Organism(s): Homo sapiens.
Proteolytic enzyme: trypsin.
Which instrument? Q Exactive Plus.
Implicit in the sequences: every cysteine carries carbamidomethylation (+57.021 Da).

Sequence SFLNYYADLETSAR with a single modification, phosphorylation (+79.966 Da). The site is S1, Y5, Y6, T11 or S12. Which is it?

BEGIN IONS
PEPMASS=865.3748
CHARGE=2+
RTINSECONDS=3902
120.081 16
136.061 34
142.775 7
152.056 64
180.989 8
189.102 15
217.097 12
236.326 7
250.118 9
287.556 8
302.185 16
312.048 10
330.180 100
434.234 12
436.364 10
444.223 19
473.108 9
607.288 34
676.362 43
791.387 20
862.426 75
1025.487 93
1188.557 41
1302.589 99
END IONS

On the basis of y10 at 1188.557 and y11 at 1302.589, the site that fits is S1, not Y5. Putting the modification on S1 matches y9 at 1025.487, y10 at 1188.557 and y11 at 1302.589; putting it on Y6 does not. The assignment to S1 agrees with y8 at 862.426, y9 at 1025.487 and y11 at 1302.589, while the assignment to T11 does not. S[+79.9663]FLNYYADLETSAR, with S1 as the site.

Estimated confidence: 99%
Annotation:
mz,ion
120.08,imm F
217.10,b2-H3PO4
330.18,b3-H3PO4
434.23,y4
444.22,b4-H3PO4
607.29,b5-H3PO4
676.36,y6
791.39,y7
862.43,y8
1025.49,y9
1188.56,y10
1302.59,y11